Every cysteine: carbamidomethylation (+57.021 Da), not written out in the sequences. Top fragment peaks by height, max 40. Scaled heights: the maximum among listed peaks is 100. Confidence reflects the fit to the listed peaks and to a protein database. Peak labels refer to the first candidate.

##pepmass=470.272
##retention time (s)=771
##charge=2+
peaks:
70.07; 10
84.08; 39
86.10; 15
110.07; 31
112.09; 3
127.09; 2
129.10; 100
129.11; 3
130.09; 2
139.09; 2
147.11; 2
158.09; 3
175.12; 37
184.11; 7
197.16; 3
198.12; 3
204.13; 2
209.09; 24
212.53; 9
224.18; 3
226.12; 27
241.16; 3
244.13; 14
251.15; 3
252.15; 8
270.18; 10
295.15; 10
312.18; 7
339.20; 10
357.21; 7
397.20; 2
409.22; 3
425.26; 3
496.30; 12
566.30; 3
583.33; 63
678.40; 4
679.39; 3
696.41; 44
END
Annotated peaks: 175.12 -> y1 +R, 312.18 -> y2 +H, 425.26 -> y3 +L, 496.30 -> y4 +A, 583.33 -> y5 +S, 696.41 -> y6 +L, 244.13 -> b2 +DK, 357.21 -> b3 +L, 158.09 -> y1-NH3, 295.15 -> y2-NH3, 566.30 -> y5-NH3, 678.40 -> y6-H2O, 679.39 -> y6-NH3, 226.12 -> b2-H2O, 339.20 -> b3-H2O, 251.15 -> int. LH, 409.22 -> int. SALH, 84.08 -> imm(K-NH3), 86.10 -> imm(L/I), 110.07 -> imm(H), 112.09 -> imm(R-NH3), 129.11 -> imm(R)
Plausible peptides:
1) DKLSALHR - confident
Mods: none | Elemental formula: C40H70N14O12 | Calculated mass: 938.5298 Da | Backbone bonds with an ion: 6 of 7 | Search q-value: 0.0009

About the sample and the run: In terms of species, the sample is from Hyphomicrobium sp. MC8b. Experimental condition: strain: MC8b; material: cells; medium: mineral minimal medium; time: exponential phase; genome: PRJEB40967. Digestion enzyme: trypsin. For these measurements the instrument was Q Exactive HF.